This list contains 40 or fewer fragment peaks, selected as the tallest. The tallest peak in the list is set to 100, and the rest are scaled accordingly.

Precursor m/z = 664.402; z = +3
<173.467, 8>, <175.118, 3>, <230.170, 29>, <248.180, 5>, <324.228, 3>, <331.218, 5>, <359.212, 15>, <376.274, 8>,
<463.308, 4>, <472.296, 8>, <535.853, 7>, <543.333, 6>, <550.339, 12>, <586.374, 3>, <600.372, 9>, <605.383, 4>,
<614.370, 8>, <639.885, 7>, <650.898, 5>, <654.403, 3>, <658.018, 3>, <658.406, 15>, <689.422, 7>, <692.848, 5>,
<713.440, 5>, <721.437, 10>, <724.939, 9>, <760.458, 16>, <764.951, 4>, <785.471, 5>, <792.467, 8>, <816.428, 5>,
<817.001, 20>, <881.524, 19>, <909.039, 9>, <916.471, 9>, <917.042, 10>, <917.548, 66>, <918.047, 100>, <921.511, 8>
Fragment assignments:
| m/z | ion |
|---|---|
| 376.27 | y1 |
| 463.31 | y2 |
| 550.34 | y3 |
| 792.47 | y5 |
| 921.51 | y6 |
| 639.89 | y7++ |
| 689.42 | y8++ |
| 724.94 | y9++ |
| 760.46 | y10++ |
| 817.00 | y11++ |
| 359.21 | b1 |
| 472.30 | b2 |
| 543.33 | b3 |
| 614.37 | b4 |
| 713.44 | b5 |
| 535.85 | b6++ |
| 600.37 | b7++ |
| 721.44 | b9++ |
| 764.95 | b10++ |
| 331.22 | a1 |
| 586.37 | a4 |
| 658.41 | prec-H2O+++ |
| 230.17 | cleaved tag |
Top hit: [+229.1629]-EIAAVK[+229.1629]EEISSK[+229.1629] [99%]
PTMs: a TMT 6/10/11-plex tag on the N-terminus, a TMT 6/10/11-plex tag on K6 and a TMT 6/10/11-plex tag on K12
Chemical formula: C80[13C]12H158N17[15N]3O27
Monoisotopic mass: 1990.1919 Da
Intensity explained: 46%
Bond coverage: 10 of 11
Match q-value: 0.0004
Source protein: Uncharacterized protein (CTHT_0043130, G0SAQ6)
Species: Chaetomium thermophilum
Precursor neutral mass: 1990.184 Da
Residues the ladder does not order: E8-I9

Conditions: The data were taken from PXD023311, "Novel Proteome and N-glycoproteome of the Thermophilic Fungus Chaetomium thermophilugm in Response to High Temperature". Species of origin: Thermochaetoides thermophila. The sample: strain: CGMCC 3.17990; material: mycelium; medium: CCM medium; time: 3 days growth; temperature: 30, 50 and 55 °C mixed in one TMT set; fraction: 2. Cleavage enzyme: trypsin. The measurements used Q Exactive Plus as the mass spectrometer and HCD for fragmentation.